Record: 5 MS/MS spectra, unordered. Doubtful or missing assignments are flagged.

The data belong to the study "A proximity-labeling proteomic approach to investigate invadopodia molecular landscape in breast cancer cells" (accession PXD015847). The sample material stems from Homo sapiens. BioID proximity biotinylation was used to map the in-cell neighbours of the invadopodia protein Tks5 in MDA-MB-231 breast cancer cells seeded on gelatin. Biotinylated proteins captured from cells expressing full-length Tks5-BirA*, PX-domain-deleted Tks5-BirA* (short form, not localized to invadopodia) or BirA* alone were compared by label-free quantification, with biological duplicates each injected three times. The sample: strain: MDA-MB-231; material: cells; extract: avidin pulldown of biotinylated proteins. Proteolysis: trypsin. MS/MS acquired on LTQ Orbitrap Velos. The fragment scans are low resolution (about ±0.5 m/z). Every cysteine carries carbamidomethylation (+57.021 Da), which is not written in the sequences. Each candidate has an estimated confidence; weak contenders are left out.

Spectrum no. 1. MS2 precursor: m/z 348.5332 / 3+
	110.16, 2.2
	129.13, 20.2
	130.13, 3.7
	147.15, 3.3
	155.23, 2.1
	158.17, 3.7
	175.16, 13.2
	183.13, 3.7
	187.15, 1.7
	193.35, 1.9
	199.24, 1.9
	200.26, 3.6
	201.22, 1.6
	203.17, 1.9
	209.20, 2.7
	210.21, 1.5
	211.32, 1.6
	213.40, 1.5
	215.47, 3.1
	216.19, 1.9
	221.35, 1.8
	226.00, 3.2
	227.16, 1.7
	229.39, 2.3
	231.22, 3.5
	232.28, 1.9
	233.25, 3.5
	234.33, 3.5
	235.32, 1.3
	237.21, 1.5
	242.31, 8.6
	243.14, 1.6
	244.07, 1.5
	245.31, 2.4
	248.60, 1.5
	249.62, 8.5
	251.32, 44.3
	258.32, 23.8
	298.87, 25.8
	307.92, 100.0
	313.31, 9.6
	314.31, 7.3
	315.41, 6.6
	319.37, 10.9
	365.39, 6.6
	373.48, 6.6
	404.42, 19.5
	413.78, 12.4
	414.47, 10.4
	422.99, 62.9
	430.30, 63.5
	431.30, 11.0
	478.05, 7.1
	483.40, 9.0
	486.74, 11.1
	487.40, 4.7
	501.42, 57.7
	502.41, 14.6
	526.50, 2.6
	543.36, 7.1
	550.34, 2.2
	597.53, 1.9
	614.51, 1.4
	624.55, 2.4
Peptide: AKDDLPTRK
Posterior probability: 99%
Theoretical neutral mass: 1042.5771 Da
Error: +0.6 ppm
Share of listed intensity explained: 72%
Taxon: Homo sapiens
Measured neutral mass: 1042.578 Da
Residues whose order the peaks leave open: T7-R8
Interpreted peaks:
y1-H2O: 129.13
y1: 147.15
b2: 200.26
y4-H2O²⁺: 242.31
y4²⁺: 251.32
y5-H2O²⁺: 298.87
y5²⁺: 307.92
y6²⁺: 365.39
y3: 404.42
y7-H2O²⁺: 413.78
y7²⁺: 422.99
b4: 430.30
b4 M+1: 431.30
y4-H2O: 483.40
y8²⁺: 486.74
y4: 501.42
y4 M+1: 502.41
b5: 543.36

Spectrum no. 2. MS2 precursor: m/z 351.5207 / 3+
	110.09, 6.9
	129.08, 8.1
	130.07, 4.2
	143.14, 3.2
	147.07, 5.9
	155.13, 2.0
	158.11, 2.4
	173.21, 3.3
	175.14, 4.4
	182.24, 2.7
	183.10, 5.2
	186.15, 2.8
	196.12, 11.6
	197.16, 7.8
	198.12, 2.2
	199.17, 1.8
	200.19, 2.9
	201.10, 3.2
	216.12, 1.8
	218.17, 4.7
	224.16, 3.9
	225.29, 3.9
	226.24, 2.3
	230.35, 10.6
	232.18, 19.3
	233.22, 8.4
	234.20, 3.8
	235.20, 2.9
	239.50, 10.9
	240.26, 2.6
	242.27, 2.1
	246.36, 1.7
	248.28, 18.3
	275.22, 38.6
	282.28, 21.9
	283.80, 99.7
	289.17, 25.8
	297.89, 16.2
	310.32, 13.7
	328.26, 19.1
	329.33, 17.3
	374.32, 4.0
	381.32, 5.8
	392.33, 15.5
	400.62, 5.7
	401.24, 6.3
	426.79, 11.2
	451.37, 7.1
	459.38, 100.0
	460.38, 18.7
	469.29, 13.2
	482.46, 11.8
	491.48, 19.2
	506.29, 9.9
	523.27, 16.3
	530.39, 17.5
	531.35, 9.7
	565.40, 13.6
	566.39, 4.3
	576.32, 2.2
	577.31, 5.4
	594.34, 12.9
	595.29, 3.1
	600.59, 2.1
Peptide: AEHNAALQAK
Posterior probability: 99%
Theoretical neutral mass: 1051.5411 Da
Error: -0.7 ppm
Share of listed intensity explained: 39%
Taxon: Homo sapiens
Measured neutral mass: 1051.540 Da
Residues whose order the peaks leave open: H3-A5, L7-Q8
Interpreted peaks:
Imm-H: 110.09
y1-H2O: 129.08
y1: 147.07
a2: 173.21
b2-H2O: 183.10
y2: 218.17
y4²⁺: 230.35
b6²⁺: 297.89
a3: 310.32
y3-H2O or y9³⁺: 328.26
y8²⁺: 426.79
y4: 459.38
y4 M+1: 460.38
y9²⁺: 491.48
b5: 523.27
y5: 530.39
b6: 594.34
b6 M+1: 595.29

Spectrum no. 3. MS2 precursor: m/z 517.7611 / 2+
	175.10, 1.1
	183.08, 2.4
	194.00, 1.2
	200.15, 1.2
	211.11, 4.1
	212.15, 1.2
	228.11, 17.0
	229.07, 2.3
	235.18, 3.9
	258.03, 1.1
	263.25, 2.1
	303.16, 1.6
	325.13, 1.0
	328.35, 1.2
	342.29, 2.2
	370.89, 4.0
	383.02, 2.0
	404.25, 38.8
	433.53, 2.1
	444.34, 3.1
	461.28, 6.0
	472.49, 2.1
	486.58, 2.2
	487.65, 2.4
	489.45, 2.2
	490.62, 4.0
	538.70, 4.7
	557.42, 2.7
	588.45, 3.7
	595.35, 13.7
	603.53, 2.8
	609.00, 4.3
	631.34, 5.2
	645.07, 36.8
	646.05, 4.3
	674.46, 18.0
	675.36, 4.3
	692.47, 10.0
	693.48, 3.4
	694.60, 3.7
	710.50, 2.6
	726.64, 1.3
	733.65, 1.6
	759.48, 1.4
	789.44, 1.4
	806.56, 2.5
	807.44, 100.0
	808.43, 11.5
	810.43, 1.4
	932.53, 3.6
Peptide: RAMGASGQTR
Posterior probability: 90%
Theoretical neutral mass: 1033.5087 Da
Error: -1.0 ppm
Share of listed intensity explained: 54%
Taxon: Homo sapiens
Measured neutral mass: 1033.508 Da
Residues whose order the peaks leave open: R1-A2, M3-S6, Q8-T9
Interpreted peaks:
y1: 175.10
a2: 200.15
b2-NH3: 211.11
b2: 228.11
b3-NH3: 342.29
y3: 404.25
y4-NH3: 444.34
y4: 461.28
b6-NH3: 557.42
b7: 631.34
y8-H2O: 789.44
y8: 807.44
y8 M+1: 808.43

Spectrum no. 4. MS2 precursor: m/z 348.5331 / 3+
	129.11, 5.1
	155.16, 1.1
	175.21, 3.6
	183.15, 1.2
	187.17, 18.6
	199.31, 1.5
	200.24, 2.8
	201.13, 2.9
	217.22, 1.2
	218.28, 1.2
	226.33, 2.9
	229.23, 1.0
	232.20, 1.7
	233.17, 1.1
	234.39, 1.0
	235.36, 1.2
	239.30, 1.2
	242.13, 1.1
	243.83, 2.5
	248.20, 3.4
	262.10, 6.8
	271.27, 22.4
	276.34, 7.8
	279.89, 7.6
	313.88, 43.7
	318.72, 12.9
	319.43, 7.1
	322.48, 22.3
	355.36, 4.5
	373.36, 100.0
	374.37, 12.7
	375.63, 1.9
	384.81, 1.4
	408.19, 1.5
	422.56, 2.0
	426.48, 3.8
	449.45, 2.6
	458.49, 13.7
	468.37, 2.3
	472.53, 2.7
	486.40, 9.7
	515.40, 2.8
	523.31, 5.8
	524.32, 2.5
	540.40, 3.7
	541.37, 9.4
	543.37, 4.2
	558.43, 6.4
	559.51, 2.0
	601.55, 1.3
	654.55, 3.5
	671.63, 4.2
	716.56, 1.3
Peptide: KAKDDLPTR
Posterior probability: 99%
Theoretical neutral mass: 1042.5771 Da
Error: +0.3 ppm
Share of listed intensity explained: 54%
Taxon: Homo sapiens
Measured neutral mass: 1042.577 Da
Residues whose order the peaks leave open: K3-D5
Interpreted peaks:
y1: 175.21
b5³⁺ or y3²⁺: 187.17
b2: 200.24
y4²⁺: 243.83
y2: 276.34
b5²⁺: 279.89
y3-H2O: 355.36
y3: 373.36
y3 M+1: 374.37
y8²⁺: 458.49
y4-H2O: 468.37
y4: 486.40
b5-H2O: 540.40
b5-NH3: 541.37
b5: 558.43
b5 M+1: 559.51
b6: 671.63

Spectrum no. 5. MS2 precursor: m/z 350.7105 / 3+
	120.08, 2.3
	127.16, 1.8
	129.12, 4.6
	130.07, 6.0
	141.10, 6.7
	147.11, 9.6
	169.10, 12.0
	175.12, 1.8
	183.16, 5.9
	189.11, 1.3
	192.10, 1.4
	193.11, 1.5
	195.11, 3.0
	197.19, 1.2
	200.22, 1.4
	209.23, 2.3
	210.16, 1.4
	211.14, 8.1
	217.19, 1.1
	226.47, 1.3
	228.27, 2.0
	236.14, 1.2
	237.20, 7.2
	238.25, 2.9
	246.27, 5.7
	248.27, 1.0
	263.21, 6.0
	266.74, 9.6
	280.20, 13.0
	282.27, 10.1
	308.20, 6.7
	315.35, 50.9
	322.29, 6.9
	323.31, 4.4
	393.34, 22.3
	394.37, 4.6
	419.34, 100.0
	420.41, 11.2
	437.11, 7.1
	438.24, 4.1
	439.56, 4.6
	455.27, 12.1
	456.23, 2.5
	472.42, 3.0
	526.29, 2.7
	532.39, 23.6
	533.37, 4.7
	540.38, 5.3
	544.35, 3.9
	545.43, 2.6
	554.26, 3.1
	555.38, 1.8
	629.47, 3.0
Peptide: unassigned
Measured neutral mass: 1049.110 Da